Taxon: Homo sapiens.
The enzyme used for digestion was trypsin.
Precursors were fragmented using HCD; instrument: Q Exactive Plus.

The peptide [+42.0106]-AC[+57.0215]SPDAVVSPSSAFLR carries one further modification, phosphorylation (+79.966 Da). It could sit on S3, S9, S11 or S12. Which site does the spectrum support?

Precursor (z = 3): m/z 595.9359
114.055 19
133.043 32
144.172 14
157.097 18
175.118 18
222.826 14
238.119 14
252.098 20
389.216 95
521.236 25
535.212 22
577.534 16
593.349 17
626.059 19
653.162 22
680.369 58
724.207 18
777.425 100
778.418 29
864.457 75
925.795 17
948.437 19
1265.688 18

site: S3 | peptide: [+42.0106]-AC[+57.0215]S[+79.9663]PDAVVSPSSAFLR. The signal assigned to b5 at 653.162, b6 at 724.207 and y8 at 864.457 is compatible with S3 and not with S9. Ion(s) y7 2+ at 389.216, y7 at 777.425 and y8 at 864.457: match for S3, no match for S11. y7 2+ at 389.216, y7 at 777.425 and y8 at 864.457: consistent with S3, not with S12.

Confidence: high
Matched peaks:
* 114.055 = b1
* 133.043 = immonium C(cam)
* 175.118 = y1
* 389.216 = y7 2+
* 593.349 = y5
* 653.162 = b5
* 680.369 = y6
* 724.207 = b6
* 777.425 = y7
* 864.457 = y8